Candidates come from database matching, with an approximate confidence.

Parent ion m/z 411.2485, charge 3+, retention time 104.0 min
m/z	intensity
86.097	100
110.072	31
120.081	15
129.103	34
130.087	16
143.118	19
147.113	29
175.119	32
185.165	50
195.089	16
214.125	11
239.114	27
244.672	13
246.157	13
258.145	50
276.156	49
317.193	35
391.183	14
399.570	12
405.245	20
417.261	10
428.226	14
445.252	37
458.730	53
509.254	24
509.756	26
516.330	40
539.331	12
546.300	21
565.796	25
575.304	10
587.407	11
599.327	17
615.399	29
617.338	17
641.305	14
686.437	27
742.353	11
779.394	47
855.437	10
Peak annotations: y1 +R (175.119) | y2 +A (246.157) | y3 +A (317.193) | y4 +Q (445.252) | y5 +T (546.300) | y6 +A (617.338) | b3 +FRI (417.261) | b4 +V (516.330) | b5 +V (615.399) | b6 +A (686.437) | y4-NH3 (428.226) | y6-H2O (599.327) | a5 (587.407) | parent-H2O 3+ (405.245) | imm L/I (86.097) | imm F (120.081)
Assignment: FRIVVATQAAR
Match confidence: secure
Could also be: -
Mods: none; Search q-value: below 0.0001; Residues the ladder does not order: F1-I3

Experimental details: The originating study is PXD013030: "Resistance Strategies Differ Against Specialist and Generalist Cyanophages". Experimental condition: organism: Synechococcus; treatment: cyanophage infection. The protease here was trypsin. For these measurements the instrument was Q Exactive and fragmentation was done by HCD.